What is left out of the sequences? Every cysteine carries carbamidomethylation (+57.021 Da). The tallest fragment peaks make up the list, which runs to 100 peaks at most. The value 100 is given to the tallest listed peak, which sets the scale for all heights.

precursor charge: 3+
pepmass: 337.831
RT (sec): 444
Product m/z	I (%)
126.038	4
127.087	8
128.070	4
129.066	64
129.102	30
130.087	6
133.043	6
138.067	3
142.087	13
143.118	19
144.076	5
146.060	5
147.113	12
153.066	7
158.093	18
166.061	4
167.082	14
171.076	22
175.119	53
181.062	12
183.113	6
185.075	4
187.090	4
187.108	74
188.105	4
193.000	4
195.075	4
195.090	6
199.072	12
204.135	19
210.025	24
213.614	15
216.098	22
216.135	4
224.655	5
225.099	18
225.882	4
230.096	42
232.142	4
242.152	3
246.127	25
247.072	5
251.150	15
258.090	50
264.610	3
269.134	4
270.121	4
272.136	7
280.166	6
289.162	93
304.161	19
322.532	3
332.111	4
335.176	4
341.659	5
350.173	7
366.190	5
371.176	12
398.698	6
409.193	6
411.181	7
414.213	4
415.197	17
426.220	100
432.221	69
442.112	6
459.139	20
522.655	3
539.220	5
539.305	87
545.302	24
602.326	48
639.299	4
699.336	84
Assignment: TNPCLHGGR - 0.99
Mods: only the fixed ones
Molecular formula: C40H66N16O13S
Calculated monoisotopic mass: 1010.4716 Da
Backbone bonds with an ion: 7 of 8
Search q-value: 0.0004
Protein match: Coagulation factor XII (F12, P00748)
Taxon: Homo sapiens
Observed mass: 1010.471 Da
Order taken from the database: T1-N2
Marked peaks:
y(1) 175.119
y(2) 232.142
y(3) 289.162
y(4) 426.220
y(4)^2 213.614
y(5) 539.305
y(6) 699.336
y(6)^2 350.173
y(7)^2 398.698
b(2) 216.098
y(1)-NH3 158.093
y(3)-NH3 272.136
y(4)-NH3 409.193
y(6)-NH3^2 341.659
b(2)-NH3 199.072
a(2) 188.105
internal-PCL 371.176
internal-CLH 411.181
immonium C(cam) 133.043

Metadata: Material from Homo sapiens was analysed. Experimental condition: material: serum; clinical group: HLA-conferred type 1 diabetes risk. The peptides result from digestion with trypsin. MS2 spectra: HCD, acquired on Q Exactive HF.